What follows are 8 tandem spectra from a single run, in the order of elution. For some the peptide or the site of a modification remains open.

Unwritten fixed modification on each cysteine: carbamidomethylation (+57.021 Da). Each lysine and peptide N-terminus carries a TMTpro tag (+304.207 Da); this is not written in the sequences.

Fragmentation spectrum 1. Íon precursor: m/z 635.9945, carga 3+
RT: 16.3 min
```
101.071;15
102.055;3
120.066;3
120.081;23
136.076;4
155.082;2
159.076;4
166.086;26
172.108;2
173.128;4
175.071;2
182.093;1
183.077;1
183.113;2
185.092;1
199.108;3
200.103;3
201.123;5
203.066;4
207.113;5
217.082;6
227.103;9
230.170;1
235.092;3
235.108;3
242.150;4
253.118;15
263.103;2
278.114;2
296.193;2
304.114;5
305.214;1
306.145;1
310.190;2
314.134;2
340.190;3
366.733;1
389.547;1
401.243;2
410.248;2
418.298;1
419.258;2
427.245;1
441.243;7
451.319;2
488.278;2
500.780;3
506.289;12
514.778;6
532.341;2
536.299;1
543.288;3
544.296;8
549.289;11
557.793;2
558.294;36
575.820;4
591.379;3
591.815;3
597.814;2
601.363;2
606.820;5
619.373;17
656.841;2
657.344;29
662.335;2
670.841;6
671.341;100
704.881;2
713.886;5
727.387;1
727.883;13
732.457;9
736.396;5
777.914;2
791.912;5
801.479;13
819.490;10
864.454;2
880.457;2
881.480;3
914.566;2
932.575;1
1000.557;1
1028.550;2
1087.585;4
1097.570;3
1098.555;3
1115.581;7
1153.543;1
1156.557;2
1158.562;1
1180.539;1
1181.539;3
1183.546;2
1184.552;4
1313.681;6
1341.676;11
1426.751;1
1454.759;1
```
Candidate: RFGSEFSPELQASF
Confidence: firm
Mods: only the fixed ones
Elemental formula: C81[13C]7H129N19[15N]2O26
Precursor mass error: +1.2 ppm
Bonds covered: 9 of 13
Protein match: Hemoglobin fetal subunit beta (P02081)
Annotation:
* 101.07 = imm(Q)
* 102.06 = imm(E)
* 120.08 = imm(F)
* 159.08 = AS internal
* 166.09 = y1
* 172.11 = QA-CO internal
* 185.09 = SP internal
* 199.11 = PE-CO internal
* 200.10 = QA internal
* 217.08 = SE internal
* 227.10 = PE internal
* 235.11 = y2-H2O
* 242.15 = LQ internal
* 253.12 = y2
* 305.21 = whole tag
* 306.15 = y3-H2O
* 314.13 = SPE internal
* 441.24 = b5++
* 514.78 = b6++
* 549.29 = b7-H2O++
* 558.29 = b7++
* 597.81 = b8-H2O++
* 606.82 = b8++
* 662.34 = b9-H2O++
* 671.34 = b9++
* 727.88 = b10++
* 791.91 = b11++
* 864.45 = b5-NH3
* 881.48 = b5
* 1000.56 = a6
* 1028.55 = b6
* 1087.59 = a7
* 1097.57 = b7-H2O
* 1098.56 = b7-NH3
* 1115.58 = b7
* 1313.68 = a9
* 1341.68 = b9
* 1454.76 = b10

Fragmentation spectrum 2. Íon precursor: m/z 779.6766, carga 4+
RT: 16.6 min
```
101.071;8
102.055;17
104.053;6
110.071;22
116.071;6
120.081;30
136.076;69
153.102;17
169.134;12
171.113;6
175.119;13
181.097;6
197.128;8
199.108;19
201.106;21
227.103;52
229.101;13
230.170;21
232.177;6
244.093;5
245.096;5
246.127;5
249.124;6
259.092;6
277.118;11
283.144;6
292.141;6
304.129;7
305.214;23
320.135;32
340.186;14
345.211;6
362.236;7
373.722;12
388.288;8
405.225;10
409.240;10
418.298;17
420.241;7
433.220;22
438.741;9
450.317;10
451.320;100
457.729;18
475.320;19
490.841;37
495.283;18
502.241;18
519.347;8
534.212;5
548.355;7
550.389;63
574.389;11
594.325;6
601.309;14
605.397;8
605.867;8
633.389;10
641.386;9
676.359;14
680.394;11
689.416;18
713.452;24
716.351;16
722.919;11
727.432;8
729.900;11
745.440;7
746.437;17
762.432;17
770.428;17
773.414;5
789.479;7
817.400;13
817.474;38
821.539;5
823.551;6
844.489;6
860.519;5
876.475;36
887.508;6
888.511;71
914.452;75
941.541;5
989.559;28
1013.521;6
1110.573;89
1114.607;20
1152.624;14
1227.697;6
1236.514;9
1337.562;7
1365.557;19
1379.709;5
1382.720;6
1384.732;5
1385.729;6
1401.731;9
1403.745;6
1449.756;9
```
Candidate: LTNENLYFEELYADDPKK at M+1
Confidence: firm
Mods: only the fixed ones
Elemental formula: C124[13C]21H223N25[15N]6O43
Bonds covered: 13 of 17
Protein match: Unconventional myosin-Va (Myo5a, Q99104)
Annotation:
* 102.06 = imm(E)
* 120.08 = imm(F)
* 136.08 = imm(Y)
* 305.21 = whole tag
* 418.30 = b1
* 451.32 = y1
* 490.84 = y3++
* 519.35 = b2
* 548.36 = y4++
* 605.40 = a3
* 605.87 = y5++
* 633.39 = b3
* 641.39 = y6++
* 722.92 = y7++
* 762.43 = b4
* 876.48 = b5
* 989.56 = b6
* 1152.62 = b7

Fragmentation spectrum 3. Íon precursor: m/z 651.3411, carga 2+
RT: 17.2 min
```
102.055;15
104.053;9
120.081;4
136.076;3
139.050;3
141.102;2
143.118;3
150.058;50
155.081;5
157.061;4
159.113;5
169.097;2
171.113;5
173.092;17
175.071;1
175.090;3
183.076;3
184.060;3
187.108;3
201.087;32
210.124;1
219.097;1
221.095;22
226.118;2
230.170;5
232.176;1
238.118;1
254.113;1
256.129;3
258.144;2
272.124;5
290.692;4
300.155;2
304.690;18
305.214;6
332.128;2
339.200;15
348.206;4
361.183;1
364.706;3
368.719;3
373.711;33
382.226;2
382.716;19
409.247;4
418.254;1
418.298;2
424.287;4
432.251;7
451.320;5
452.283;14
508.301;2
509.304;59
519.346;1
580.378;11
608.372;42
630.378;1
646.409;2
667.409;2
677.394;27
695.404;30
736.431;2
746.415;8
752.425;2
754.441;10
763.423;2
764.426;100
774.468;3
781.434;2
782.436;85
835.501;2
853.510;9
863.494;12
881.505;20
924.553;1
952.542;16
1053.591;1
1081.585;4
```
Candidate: FGVSSVAEAM
Confidence: firm
Mods: only the fixed ones
Elemental formula: C51[13C]7H93N11[15N]2O18S
Precursor mass error: +1.4 ppm
Bonds covered: 9 of 9
Protein match: DNA polymerase delta catalytic subunit (Pold1, P52431)
Annotation:
* 102.06 = imm(E)
* 104.05 = imm(M)
* 120.08 = imm(F)
* 143.12 = VA-CO internal
* 150.06 = y1
* 157.06 = SS-H2O internal
* 159.11 = VS-CO internal
* 169.10 = VS-H2O internal
* 171.11 = VA internal
* 173.09 = AE-CO internal
* 175.07 = SS internal
* 183.08 = AE-H2O internal
* 187.11 = VS internal
* 201.09 = AE internal
* 221.10 = y2
* 254.11 = AEA-H2O internal
* 258.14 = SVA internal
* 272.12 = AEA internal
* 300.16 = VAE internal
* 305.21 = whole tag
* 332.13 = y3-H2O
* 424.29 = a1
* 452.28 = b1
* 509.30 = b2
* 580.38 = a3
* 608.37 = b3
* 667.41 = a4
* 677.39 = b4-H2O
* 695.40 = b4
* 754.44 = a5
* 764.43 = b5-H2O
* 782.44 = b5
* 853.51 = a6
* 863.49 = b6-H2O
* 881.51 = b6
* 924.55 = a7
* 952.54 = b7
* 1053.59 = a8
* 1081.59 = b8

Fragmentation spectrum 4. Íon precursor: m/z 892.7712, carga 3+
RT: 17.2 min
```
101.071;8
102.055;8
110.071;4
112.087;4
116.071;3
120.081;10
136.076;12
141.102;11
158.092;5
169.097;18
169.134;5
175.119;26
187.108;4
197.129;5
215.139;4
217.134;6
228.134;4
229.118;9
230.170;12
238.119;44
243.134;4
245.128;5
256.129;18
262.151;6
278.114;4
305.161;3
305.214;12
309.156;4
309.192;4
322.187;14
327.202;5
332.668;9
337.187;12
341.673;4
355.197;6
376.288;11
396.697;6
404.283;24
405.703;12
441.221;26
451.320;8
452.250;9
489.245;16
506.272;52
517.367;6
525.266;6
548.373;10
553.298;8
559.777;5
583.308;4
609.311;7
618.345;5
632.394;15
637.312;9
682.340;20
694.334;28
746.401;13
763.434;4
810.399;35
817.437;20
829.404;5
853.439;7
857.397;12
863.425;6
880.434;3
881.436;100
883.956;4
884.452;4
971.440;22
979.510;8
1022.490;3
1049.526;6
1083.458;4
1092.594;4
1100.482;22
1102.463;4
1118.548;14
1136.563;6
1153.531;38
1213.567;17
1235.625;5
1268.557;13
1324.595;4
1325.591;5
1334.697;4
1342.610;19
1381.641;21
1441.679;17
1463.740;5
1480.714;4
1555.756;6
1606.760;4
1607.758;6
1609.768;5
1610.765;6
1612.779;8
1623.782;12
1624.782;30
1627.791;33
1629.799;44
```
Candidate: M[+15.9949]TEQAPASVVELENYGMPFSR
Confidence: firm
Mods: oxidation on M1
Elemental formula: C110[13C]7H183N27[15N]2O38S2
Precursor mass error: +0.8 ppm
Bonds covered: 18 of 20
Protein match: Succinate dehydrogenase [ubiquinone] flavoprotein subunit, mitochondrial (Sdha, Q8K2B3)
Annotation:
* 101.07 = imm(Q)
* 102.06 = imm(E)
* 112.09 = imm(R-NH3)
* 120.08 = imm(F)
* 136.08 = imm(Y)
* 141.10 = AP-CO internal
* 158.09 = y1-NH3
* 169.10 = AP internal
* 175.12 = y1
* 187.11 = SV internal
* 215.14 = EL-CO internal
* 217.13 = PF-CO internal
* 229.12 = VE internal
* 238.12 = PAS-H2O internal
* 243.13 = EL internal
* 245.13 = PF internal
* 256.13 = PAS internal
* 262.15 = y2
* 278.11 = NY internal
* 305.21 = whole tag
* 355.20 = PASV internal
* 452.25 = b1
* 489.25 = y4-NH3
* 506.27 = y4
* 553.30 = b2
* 583.31 = PASVVE internal
* 618.35 = b3-CH4SO
* 637.31 = y5
* 682.34 = b3
* 694.33 = y6
* 746.40 = b4-CH4SO
* 810.40 = b4
* 817.44 = b5-CH4SO
* 853.44 = a5
* 857.40 = y7
* 863.43 = b5-H2O
* 881.44 = b5
* 971.44 = y8
* 1049.53 = b7
* 1083.46 = y9-NH3
* 1100.48 = y9
* 1118.55 = b8-H2O
* 1136.56 = b8
* 1213.57 = y10
* 1235.63 = b9
* 1324.60 = y11-H2O
* 1325.59 = y11-NH3
* 1334.70 = b10
* 1342.61 = y11
* 1441.68 = y12
* 1463.74 = b11
* 1609.77 = y14-H2O
* 1610.77 = y14-NH3
* 1627.79 = y14

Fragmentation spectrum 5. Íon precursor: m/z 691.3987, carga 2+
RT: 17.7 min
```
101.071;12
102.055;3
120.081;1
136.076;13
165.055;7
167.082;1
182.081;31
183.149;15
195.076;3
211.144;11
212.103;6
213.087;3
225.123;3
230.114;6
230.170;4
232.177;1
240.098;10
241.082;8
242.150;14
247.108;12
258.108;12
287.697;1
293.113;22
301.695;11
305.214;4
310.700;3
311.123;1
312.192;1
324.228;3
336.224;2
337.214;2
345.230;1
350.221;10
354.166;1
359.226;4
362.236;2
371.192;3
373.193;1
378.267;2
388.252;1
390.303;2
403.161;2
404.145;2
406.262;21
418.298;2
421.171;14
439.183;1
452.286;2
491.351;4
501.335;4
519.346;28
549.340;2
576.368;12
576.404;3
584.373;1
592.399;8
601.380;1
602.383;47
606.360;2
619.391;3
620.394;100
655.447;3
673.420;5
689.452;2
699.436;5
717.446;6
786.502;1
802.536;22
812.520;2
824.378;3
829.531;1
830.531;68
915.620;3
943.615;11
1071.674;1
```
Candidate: TLTPIIQEY
Confidence: firm
Mods: only the fixed ones
Elemental formula: C58[13C]7H105N11[15N]2O19
Precursor mass error: +0.2 ppm
Bonds covered: 8 of 8
Protein match: Programmed cell death protein 4 (Pdcd4, Q61823)
Annotation:
* 101.07 = imm(Q)
* 102.06 = imm(E)
* 136.08 = imm(Y)
* 182.08 = y1
* 183.15 = PI-CO internal
* 211.14 = PI internal
* 230.11 = QE-CO internal
* 240.10 = QE-H2O internal
* 242.15 = IQ internal
* 258.11 = QE internal
* 293.11 = y2-H2O
* 305.21 = whole tag
* 311.12 = y2
* 312.19 = LTP internal
* 324.23 = PII internal
* 371.19 = IQE internal
* 378.27 = a1
* 406.26 = b1
* 421.17 = y3-H2O
* 439.18 = y3
* 452.29 = PIIQ internal
* 491.35 = a2
* 501.34 = b2-H2O
* 519.35 = b2
* 592.40 = a3
* 602.38 = b3-H2O
* 620.39 = b3
* 689.45 = a4
* 699.44 = b4-H2O
* 717.45 = b4
* 802.54 = a5
* 812.52 = b5-H2O
* 830.53 = b5
* 915.62 = a6
* 943.62 = b6
* 1071.67 = b7

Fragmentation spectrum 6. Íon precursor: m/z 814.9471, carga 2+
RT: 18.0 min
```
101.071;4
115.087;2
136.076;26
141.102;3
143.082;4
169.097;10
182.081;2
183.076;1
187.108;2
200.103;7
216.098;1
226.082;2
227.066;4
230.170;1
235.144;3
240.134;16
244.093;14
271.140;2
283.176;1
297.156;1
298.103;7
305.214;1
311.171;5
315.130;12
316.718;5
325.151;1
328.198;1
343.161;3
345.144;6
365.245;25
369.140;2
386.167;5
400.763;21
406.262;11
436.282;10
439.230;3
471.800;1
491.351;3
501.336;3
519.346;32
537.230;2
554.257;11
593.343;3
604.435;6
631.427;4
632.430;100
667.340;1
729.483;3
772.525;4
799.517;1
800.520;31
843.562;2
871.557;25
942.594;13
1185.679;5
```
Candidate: TILPAAAQDVYY
Confidence: firm
Mods: only the fixed ones
Elemental formula: C70[13C]7H118N14[15N]2O22
Precursor mass error: +0.9 ppm
Bonds covered: 10 of 11
Protein match: Dolichyl-diphosphooligosaccharide--protein glycosyltransferase subunit 1 (Rpn1, Q91YQ5)
Annotation:
* 101.07 = imm(Q)
* 115.09 = AA-CO internal
* 136.08 = imm(Y)
* 141.10 = PA-CO internal
* 143.08 = AA internal
* 169.10 = PA internal
* 182.08 = y1
* 200.10 = AQ internal
* 216.10 = QD-CO internal
* 240.13 = PAA internal
* 244.09 = QD internal
* 271.14 = AAQ internal
* 305.21 = whole tag
* 311.17 = PAAA internal
* 315.13 = AQD internal
* 343.16 = QDV internal
* 345.14 = y2
* 386.17 = AAQD internal
* 406.26 = b1
* 439.23 = PAAAQ internal
* 491.35 = a2
* 501.34 = b2-H2O
* 519.35 = b2
* 554.26 = PAAAQD internal
* 604.44 = a3
* 632.43 = b3
* 729.48 = b4
* 772.53 = a5
* 800.52 = b5
* 843.56 = a6
* 871.56 = b6
* 942.59 = b7
* 1185.68 = b9

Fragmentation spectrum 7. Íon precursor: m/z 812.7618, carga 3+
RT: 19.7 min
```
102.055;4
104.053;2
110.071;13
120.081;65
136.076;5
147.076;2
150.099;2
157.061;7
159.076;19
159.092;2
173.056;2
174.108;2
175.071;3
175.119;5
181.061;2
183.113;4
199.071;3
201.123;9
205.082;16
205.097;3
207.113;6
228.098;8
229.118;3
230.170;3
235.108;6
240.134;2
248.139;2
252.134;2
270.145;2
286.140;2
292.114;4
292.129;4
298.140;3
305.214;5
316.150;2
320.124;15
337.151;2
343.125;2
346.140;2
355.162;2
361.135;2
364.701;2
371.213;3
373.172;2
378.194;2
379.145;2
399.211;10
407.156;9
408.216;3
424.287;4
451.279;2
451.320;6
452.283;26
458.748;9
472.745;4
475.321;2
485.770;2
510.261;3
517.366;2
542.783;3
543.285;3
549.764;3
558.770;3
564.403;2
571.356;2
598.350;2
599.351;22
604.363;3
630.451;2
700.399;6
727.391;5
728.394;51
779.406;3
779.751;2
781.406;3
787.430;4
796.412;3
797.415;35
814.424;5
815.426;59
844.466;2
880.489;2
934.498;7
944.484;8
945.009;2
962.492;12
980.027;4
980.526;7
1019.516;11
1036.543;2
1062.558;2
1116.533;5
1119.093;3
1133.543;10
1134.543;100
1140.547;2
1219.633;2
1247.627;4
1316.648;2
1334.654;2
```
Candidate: none found

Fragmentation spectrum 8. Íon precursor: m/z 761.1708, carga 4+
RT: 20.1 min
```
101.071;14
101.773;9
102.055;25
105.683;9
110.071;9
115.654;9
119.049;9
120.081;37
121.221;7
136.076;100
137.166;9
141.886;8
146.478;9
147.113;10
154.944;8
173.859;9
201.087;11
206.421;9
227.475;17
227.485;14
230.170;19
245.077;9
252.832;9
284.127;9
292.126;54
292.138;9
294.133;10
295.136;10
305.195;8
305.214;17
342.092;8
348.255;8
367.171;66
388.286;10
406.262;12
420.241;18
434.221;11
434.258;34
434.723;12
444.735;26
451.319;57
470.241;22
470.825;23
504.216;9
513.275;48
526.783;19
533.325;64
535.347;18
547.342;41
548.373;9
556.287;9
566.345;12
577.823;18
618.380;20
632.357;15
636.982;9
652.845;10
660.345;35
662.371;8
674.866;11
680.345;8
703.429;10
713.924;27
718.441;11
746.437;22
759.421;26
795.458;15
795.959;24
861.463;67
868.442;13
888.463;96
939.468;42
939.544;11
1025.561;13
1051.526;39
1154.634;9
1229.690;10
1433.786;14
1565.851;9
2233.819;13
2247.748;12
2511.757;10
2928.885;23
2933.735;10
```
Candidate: DLPEEYLSSIYDEIEGKK at M+1
Confidence: firm
Mods: only the fixed ones
Elemental formula: C119[13C]21H221N23[15N]6O44
Bonds covered: 10 of 17
Protein match: Brefeldin A-inhibited guanine nucleotide-exchange protein 2 (Arfgef2, A2A5R2)
Annotation:
* 102.06 = imm(E)
* 136.08 = imm(Y)
* 305.21 = whole tag
* 420.24 = b1
* 451.32 = y1
* 470.83 = y3++
* 533.33 = b2
* 535.35 = y4++
* 713.92 = y7++
* 759.42 = b4
* 795.46 = y8++
* 795.96 = y8++ isotope
* 888.46 = b5
* 1051.53 = b6

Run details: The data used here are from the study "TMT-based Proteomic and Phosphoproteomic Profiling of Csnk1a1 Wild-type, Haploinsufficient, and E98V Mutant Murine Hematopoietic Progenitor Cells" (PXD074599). The specimen is from Mus musculus. The study profiles the proteome and phosphoproteome of murine hematopoietic progenitor cells carrying different Csnk1a1 genotypes: wild type, heterozygous floxed, Cre-excised haploinsufficient (modelling del(5q) MDS) and the E98V point mutant. All genotypes were multiplexed with TMTpro 16-plex labelling, and the pooled peptides were high-pH fractionated, with phosphopeptides enriched for the phosphoproteome. Experimental condition: material: hematopoietic progenitor cells; extract: total proteome; mixed genotypes: Csnk1a1 wild type, heterozygous floxed, haploinsufficient, E98V mutant; fraction: 28. The protease used was trypsin. Fragmentation: HCD; instrument: Orbitrap Exploris 480.